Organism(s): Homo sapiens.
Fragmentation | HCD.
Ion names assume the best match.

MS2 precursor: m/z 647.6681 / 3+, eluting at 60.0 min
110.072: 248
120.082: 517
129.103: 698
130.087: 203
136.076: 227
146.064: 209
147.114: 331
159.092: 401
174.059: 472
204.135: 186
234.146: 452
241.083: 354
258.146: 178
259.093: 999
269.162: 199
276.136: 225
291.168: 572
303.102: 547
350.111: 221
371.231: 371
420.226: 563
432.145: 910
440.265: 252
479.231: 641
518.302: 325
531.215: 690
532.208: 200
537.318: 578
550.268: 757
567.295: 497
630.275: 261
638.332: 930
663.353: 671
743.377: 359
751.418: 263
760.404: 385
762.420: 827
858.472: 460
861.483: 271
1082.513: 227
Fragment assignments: y1 at 147.114, y2 at 234.146, y3 at 420.226, y4 at 567.295, y5 at 638.332, y6 at 751.418, y9 at 1082.513, b2 at 258.146, b3 at 371.231, b4 at 518.302, b6 at 760.404, y1-H2O at 129.103, y1-NH3 at 130.087, y4-NH3 at 550.268, b6-NH3 at 743.377, int(FQ) at 276.136, immonium F at 120.082, immonium W at 159.092
Leading candidate: KEIFQNVDDTLAFWSK
Confidence: near certain
PTMs: none; Calculated mass: 1939.9680 Da; Mass error: +7.5 ppm; Explained intensity: 43%; Protein match: Vitamin K-dependent protein C (PROC, P04070); Position in protein: 70-85; Protein's organism: Homo sapiens; Precursor neutral mass: 1939.982 Da